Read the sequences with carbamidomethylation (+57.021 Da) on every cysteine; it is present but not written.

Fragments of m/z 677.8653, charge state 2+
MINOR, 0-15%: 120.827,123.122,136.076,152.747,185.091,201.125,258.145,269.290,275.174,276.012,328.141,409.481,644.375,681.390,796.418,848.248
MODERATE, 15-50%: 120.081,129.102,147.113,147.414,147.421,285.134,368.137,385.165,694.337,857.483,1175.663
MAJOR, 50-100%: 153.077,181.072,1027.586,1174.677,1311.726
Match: [+43.0058]-HFGINVQQLQK
Conf.: strong, 90%
Modifications: carbamylation on the N-terminus; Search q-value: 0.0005
Fragment assignments:
- 120.081: F immonium
- 129.102: y1-18
- 147.113: y1
- 153.077: a1
- 181.072: b1
- 258.145: y2-17
- 275.174: y2
- 328.141: b2
- 385.165: b3
- 644.375: y5
- 694.337: b6-17
- 857.483: y7
- 1027.586: y9
- 1174.677: y10

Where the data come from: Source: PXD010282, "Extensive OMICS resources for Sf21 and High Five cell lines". The study covers Spodoptera frugiperda and Trichoplusia ni. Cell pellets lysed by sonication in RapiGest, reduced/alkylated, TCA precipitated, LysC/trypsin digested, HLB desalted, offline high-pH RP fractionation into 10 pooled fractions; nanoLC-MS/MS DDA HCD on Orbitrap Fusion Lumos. Experimental condition: strain: High Five; material: cells; extract: tryptic peptides, high pH reversed-phase prefractionated; method: MaxQuant Andromeda peak list, HCD FTMS. Proteolytic enzyme: trypsin. Fragment m/z values are singly charged equivalents where a charge could be assigned, and as recorded otherwise.